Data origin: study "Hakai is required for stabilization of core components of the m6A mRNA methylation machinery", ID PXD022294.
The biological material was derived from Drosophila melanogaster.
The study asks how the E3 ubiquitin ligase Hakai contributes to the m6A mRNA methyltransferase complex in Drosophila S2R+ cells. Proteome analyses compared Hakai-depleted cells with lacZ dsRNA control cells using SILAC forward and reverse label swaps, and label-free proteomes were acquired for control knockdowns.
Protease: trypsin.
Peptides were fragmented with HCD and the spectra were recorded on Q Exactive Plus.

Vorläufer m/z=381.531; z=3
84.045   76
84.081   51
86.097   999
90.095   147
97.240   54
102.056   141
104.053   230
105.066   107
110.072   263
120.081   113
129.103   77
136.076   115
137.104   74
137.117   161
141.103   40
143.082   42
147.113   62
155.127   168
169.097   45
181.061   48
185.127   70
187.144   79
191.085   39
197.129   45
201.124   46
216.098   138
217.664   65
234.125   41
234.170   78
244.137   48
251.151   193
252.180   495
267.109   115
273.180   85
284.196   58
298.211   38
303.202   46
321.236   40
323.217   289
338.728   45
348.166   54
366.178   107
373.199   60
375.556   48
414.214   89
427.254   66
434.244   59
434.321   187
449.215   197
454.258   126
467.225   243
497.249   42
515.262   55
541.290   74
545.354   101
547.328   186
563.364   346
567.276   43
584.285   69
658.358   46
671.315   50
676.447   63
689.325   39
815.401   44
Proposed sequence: LHYTSSMAPK(+8.01) [secure, 99%]
Modified residues: a heavy SILAC label on K10
Chemical formula: C44[13C]6H79N11[15N]2O15S
Monoisotopic mass: 1141.5681 Da
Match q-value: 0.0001
Precursor neutral mass: 1141.571 Da
Residues the ladder does not order: L1-H2
Peak annotations:
- imm(L/I), 86.097
- imm(M), 104.053
- imm(H), 110.072
- imm(Y), 136.076
- y_1-H2O, 137.117
- AP-CO internal, 141.103
- y_1, 155.127
- AP internal, 169.097
- y_2-H2O, 234.170
- b_2, 251.151
- y_2, 252.180
- y_3, 323.217
- b_3, 414.214
- y_4, 454.258
- b_4-H2O, 497.249
- b_4, 515.262
- y_5, 541.290
- b_5-H2O, 584.285
- b_6-H2O, 671.315
- b_6, 689.325